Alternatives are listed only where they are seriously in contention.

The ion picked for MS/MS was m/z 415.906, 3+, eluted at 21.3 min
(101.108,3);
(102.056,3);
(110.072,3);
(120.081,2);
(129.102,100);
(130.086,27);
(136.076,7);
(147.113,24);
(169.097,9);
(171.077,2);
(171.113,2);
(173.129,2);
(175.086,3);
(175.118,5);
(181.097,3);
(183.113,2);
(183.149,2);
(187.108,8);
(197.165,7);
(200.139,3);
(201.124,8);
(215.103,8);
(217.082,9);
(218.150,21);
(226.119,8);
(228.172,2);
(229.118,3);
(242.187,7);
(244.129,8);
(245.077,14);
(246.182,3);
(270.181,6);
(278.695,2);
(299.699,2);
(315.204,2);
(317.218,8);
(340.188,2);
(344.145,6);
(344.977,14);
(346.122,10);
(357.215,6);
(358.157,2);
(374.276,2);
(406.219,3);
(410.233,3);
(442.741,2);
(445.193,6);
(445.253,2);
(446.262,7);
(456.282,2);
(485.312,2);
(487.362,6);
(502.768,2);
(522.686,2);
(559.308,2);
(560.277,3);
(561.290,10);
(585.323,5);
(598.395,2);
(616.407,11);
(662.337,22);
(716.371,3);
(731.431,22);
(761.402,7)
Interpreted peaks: nothing assigned
Candidate: unassigned

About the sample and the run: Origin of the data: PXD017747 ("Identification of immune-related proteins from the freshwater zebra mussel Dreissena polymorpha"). Sample: Dreissena polymorpha. The protein sample was treated with trypsin for digestion. Instrument | Q Exactive HF.